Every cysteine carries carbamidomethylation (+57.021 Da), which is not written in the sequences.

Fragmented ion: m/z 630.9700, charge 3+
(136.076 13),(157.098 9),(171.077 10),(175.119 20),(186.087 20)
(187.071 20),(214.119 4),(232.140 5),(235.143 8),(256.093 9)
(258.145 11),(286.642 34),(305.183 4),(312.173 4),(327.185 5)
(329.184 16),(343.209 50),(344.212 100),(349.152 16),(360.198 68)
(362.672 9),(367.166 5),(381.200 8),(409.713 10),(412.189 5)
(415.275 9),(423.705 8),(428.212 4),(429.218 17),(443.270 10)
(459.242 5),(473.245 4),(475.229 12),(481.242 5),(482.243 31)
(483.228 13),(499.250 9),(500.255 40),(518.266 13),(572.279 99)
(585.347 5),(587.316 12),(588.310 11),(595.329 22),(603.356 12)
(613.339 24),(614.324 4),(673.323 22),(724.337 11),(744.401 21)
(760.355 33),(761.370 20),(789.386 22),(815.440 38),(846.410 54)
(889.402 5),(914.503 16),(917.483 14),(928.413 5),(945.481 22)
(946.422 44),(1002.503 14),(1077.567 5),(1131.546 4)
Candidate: GYRDSPLGVGESTPDGAGR (confidence 0.99)
Calculated monoisotopic mass: 1889.8868 Da
Bonds covered: 11 of 18
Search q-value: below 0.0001
Protein: General stress protein 17O (CCNA_00990, A0A0H3C729)
Location: 87-105
Organism: Caulobacter vibrioides
Residues whose order the peaks leave open: G1-L7, G16-A17
Matched peaks:
572.279 → y6
360.198 → y4
846.410 → b8
946.422 → y10
286.642 → y6^2
760.355 → y8
945.481 → b9
673.323 → y7
789.386 → b7
187.071 → internal GE
175.119 → y1
1002.503 → b10
917.483 → a9
136.076 → imm Y
475.229 → y5
157.098 → internal GV
423.705 → b8^2
928.413 → y10-H2O
889.402 → y9
232.140 → y2
214.119 → internal GVG
1131.546 → b11
473.245 → b9^2
Looks chimeric with: GQYVAGVVEGGAR, 2+, precursor 631.83. Ions: b2 186.087, b3 349.152, y6 588.310, y8 744.401, y9 815.440, y10 914.503, y11 1077.567

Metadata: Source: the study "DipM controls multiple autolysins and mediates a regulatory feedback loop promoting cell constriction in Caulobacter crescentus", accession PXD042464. The sample derives from Caulobacter vibrioides. Sample details: strain: NA1000 derivative; material: cells; extract: anti-FLAG co-immunoprecipitation after formaldehyde crosslinking. Digestion: trypsin. The instrument in this experiment was Q Exactive Plus; ions were fragmented by HCD.